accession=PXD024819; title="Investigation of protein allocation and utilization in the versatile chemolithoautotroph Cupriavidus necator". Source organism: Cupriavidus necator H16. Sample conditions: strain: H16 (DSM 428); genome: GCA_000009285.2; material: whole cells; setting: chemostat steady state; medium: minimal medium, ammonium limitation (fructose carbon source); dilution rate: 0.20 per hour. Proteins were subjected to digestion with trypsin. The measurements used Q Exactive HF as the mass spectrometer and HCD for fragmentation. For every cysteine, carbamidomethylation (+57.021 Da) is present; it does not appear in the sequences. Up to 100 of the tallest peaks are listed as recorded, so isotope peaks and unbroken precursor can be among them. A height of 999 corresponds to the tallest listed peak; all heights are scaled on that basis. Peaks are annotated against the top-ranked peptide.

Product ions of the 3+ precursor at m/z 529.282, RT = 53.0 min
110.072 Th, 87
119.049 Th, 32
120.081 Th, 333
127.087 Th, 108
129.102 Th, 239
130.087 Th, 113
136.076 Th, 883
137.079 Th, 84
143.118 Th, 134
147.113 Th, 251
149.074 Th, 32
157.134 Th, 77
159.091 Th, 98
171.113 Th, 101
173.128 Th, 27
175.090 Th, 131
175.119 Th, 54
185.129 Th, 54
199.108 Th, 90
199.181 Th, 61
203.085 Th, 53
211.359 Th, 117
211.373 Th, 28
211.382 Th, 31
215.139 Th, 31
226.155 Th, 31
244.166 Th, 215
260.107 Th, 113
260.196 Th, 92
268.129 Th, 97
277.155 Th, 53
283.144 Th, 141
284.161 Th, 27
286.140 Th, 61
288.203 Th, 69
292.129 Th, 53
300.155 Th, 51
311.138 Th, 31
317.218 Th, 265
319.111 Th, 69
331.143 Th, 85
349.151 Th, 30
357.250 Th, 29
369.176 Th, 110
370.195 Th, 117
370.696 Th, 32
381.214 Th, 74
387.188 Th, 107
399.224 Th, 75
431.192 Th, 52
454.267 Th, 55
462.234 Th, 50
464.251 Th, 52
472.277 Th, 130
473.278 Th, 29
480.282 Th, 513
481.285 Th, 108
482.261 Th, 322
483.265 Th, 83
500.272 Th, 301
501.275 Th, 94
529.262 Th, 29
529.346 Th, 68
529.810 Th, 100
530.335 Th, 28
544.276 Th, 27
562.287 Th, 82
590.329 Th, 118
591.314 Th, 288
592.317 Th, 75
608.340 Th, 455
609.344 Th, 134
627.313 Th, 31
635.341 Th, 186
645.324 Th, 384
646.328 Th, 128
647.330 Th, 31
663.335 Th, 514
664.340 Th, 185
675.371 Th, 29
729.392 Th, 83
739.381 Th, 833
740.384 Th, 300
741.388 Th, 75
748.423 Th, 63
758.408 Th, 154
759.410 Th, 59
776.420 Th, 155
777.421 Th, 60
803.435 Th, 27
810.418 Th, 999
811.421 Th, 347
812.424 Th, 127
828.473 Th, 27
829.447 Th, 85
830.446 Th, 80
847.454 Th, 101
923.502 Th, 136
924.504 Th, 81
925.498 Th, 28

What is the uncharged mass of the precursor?
1584.824 Da = 3 × (m/z − 1.00728).

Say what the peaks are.
147.113: y1
260.196: y2
317.218: y3
480.282: y4
608.340: y5
739.381: y6
370.195: y6²⁺
810.418: y7
923.502: y8
199.108: b2
300.155: b3
387.188: b4
500.272: b5
663.335: b6
776.420: b7
847.454: b8
129.102: y1-H2O
130.087: y1-NH3
591.314: y5-NH3
369.176: b4-H2O
482.261: b5-H2O
645.324: b6-H2O
758.408: b7-H2O
829.447: b8-H2O
171.113: a2
472.277: a5
635.341: a6
748.423: a7
157.134: int. LA-CO
175.090: int. AM-CO
185.129: int. LA
203.085: int. AM
260.107: int. MQ
268.129: int. PTS-H2O
277.155: int. LY
286.140: int. PTS
292.129: int. QY
331.143: int. AMQ
349.151: int. QYG
399.224: int. PTSL
462.234: int. QYGL
562.287: int. PTSLY
675.371: int. PTSLYL
136.076: Y immonium
137.079: Y immonium isotope
370.696: y6²⁺ isotope
473.278: a5 isotope
481.285: y4 isotope
483.265: b5-H2O isotope
501.275: b5 isotope
592.317: y5-NH3 isotope
609.344: y5 isotope
646.328: b6-H2O isotope
647.330: b6-H2O 2nd isotope
664.340: b6 isotope
740.384: y6 isotope
741.388: y6 2nd isotope
759.410: b7-H2O isotope
777.421: b7 isotope
811.421: y7 isotope
812.424: y7 2nd isotope
830.446: b8-H2O isotope
924.504: y8 isotope

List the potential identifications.
TPTSLYLAMQYGLK - 99%

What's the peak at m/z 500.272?
m/z 500.272: b5, the first 5 residues (TPTSL), charge 1+.

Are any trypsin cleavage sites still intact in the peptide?
There are none.